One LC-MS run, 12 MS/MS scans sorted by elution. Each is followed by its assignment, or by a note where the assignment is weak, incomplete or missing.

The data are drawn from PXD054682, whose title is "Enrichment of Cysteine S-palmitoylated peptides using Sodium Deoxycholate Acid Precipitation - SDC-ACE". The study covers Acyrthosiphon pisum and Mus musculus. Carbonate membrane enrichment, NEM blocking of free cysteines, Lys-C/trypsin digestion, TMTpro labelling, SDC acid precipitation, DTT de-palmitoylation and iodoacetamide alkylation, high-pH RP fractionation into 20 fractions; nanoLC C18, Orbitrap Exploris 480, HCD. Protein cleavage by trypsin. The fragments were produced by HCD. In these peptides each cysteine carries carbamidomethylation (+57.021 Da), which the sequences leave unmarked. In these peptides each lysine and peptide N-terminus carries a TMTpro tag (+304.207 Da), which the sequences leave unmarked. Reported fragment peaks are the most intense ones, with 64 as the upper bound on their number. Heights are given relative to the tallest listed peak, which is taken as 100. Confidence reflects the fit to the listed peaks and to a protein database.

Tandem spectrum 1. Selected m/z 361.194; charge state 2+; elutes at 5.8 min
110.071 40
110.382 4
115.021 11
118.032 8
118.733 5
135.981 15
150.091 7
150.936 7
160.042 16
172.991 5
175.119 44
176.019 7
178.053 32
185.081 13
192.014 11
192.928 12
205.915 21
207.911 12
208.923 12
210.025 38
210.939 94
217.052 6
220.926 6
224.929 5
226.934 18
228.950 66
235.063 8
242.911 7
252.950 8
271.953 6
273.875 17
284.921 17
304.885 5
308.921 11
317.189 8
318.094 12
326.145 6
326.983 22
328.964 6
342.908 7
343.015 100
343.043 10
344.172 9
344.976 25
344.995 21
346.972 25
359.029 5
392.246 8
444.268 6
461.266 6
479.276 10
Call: unassigned
Precursor neutral mass: 720.373 Da

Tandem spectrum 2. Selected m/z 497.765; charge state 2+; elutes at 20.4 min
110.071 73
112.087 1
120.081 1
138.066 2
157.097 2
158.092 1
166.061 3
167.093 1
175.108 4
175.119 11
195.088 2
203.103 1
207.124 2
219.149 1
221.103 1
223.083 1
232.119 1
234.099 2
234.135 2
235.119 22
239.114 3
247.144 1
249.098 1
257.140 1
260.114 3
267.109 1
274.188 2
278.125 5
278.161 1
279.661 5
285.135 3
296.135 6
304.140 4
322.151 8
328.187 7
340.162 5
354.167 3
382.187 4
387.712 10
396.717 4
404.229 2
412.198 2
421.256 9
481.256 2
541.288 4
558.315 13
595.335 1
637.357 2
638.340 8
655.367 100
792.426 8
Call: no reliable match
Precursor neutral mass: 993.515 Da

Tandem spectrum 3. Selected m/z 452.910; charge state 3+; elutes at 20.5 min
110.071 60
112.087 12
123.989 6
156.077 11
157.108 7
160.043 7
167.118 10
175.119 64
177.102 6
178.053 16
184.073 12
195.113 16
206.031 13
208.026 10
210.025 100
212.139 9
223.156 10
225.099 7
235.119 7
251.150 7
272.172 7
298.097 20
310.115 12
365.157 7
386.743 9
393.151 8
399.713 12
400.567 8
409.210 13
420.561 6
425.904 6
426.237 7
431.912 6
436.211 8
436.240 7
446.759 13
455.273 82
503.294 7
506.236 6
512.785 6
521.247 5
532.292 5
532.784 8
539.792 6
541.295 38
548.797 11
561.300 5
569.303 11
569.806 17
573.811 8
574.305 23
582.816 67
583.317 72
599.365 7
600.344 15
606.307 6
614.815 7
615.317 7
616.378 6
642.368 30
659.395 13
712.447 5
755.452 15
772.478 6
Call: unidentified
Precursor neutral mass: 1355.708 Da

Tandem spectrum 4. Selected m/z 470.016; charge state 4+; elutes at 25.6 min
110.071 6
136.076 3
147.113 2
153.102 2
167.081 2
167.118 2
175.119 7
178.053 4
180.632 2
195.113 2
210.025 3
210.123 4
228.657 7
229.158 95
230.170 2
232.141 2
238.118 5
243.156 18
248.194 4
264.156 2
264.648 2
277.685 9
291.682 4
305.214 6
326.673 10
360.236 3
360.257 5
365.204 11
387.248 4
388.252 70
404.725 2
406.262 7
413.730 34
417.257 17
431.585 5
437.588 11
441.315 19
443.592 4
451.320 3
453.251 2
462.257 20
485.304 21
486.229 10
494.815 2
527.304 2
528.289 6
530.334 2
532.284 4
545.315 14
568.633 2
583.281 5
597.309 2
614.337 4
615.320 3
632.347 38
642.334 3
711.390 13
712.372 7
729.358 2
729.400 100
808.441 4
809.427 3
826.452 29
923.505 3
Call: unknown
Precursor neutral mass: 1876.035 Da

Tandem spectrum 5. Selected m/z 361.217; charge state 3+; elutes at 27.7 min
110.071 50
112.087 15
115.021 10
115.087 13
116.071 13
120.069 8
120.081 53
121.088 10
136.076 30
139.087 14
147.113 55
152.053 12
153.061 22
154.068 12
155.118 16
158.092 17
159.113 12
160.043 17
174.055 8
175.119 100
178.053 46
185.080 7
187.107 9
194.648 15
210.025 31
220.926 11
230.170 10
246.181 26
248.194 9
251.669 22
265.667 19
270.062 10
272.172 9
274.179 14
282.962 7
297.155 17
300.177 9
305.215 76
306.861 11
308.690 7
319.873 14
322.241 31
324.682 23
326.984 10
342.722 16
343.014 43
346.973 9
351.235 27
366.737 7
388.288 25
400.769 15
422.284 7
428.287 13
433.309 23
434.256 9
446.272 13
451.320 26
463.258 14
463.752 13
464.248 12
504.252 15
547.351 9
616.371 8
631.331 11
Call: not identified
Precursor neutral mass: 1080.629 Da

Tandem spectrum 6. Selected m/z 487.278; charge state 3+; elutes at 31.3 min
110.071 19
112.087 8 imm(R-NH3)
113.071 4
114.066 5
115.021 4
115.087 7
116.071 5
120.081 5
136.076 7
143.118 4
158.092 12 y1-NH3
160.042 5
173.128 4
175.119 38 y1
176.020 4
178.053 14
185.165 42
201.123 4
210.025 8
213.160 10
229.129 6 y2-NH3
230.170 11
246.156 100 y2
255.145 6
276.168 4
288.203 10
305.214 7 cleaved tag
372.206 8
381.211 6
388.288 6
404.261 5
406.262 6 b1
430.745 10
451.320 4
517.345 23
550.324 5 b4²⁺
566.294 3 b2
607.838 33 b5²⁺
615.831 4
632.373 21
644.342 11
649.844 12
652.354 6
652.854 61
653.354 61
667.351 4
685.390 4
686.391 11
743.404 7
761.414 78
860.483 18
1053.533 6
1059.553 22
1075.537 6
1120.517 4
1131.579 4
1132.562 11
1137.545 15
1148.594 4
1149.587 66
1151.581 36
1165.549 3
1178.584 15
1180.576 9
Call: TCTKDAR
Posterior probability: 0.90
Formula: C48[13C]14H108N14[15N]4O19S
Precursor neutral mass: 1458.812 Da

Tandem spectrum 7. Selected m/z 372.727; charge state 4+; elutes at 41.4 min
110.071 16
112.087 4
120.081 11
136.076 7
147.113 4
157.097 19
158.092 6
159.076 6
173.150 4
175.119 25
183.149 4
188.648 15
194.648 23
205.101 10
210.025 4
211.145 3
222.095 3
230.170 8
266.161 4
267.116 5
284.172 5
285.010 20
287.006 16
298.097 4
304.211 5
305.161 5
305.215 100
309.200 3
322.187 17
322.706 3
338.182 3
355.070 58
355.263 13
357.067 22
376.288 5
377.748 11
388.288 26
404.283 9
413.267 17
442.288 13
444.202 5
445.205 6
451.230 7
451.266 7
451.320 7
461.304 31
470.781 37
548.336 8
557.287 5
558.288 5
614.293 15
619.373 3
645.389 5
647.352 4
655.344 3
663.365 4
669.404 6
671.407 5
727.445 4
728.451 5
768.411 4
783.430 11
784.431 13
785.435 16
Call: none found
Precursor neutral mass: 1486.879 Da

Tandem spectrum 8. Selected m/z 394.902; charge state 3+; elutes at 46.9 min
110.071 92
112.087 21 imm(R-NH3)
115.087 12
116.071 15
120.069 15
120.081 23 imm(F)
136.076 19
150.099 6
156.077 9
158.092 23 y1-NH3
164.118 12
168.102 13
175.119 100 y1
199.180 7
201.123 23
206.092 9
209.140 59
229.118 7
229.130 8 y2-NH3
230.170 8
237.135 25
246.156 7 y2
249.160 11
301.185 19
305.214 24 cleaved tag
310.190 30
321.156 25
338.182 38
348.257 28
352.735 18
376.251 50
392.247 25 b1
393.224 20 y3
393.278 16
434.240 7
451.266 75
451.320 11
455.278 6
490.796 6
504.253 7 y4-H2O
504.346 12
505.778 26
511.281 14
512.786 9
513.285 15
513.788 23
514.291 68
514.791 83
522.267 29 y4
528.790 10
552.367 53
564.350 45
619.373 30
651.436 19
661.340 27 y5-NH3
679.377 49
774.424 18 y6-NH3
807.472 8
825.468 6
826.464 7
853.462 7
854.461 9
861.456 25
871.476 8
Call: SIREFAR
Posterior probability: 0.90
Formula: C46[13C]7H88N14[15N]2O14
Precursor neutral mass: 1181.684 Da

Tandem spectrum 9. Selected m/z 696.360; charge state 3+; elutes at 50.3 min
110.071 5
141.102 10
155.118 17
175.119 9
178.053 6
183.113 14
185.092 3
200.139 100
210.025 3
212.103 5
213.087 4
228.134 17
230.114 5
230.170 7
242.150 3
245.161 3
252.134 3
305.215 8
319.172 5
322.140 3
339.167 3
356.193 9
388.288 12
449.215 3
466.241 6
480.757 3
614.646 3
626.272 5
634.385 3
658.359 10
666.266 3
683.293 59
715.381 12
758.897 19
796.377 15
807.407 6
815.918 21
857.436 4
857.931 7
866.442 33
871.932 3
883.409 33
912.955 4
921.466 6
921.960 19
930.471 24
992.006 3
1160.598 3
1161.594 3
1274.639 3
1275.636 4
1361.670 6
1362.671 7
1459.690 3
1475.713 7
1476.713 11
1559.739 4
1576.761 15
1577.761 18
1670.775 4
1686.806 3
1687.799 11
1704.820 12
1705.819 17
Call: no peptide assigned
Precursor neutral mass: 2086.058 Da

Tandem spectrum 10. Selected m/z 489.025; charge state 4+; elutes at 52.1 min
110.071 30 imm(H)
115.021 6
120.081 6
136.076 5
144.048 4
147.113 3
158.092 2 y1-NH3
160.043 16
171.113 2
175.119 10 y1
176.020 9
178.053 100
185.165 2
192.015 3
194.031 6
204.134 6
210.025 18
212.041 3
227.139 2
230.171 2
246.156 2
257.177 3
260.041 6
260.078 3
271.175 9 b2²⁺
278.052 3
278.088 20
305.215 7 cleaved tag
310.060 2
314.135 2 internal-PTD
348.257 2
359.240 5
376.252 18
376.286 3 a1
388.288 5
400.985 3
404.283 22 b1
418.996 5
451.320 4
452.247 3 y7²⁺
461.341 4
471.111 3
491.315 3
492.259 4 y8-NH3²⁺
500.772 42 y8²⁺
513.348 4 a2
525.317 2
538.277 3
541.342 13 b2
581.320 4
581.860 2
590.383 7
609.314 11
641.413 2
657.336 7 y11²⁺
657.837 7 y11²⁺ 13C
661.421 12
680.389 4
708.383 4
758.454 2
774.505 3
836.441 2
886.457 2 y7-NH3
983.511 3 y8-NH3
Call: VHVPTDPPRTICTR
Posterior probability: 0.75
Precursor neutral mass: 1952.071 Da

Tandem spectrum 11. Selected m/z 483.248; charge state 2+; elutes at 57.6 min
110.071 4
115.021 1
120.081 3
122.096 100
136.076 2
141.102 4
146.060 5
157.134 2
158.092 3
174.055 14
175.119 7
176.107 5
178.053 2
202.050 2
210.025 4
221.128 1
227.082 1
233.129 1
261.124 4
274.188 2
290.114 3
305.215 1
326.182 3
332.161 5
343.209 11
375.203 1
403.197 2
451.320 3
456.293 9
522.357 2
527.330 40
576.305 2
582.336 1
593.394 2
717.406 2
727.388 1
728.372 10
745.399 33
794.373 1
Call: unidentified
Precursor neutral mass: 964.481 Da

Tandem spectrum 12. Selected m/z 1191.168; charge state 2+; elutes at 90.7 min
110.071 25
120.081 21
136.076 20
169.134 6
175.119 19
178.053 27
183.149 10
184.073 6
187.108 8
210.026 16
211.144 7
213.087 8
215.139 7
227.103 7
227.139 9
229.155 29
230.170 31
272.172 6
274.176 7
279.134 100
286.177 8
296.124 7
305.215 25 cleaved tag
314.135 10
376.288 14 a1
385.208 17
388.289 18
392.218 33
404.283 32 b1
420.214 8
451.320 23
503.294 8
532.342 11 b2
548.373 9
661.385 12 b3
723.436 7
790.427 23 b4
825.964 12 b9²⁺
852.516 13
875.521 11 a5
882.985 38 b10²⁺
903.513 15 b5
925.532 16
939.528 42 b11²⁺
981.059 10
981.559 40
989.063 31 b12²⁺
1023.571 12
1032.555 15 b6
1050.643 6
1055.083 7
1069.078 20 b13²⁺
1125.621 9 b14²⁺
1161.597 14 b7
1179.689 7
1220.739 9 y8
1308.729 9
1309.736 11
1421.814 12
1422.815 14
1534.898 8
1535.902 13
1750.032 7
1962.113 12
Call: VQEEIEEGKNLVCLL
Posterior probability: 0.99
Formula: C92[13C]14H179N21[15N]4O33S
Precursor neutral mass: 2380.321 Da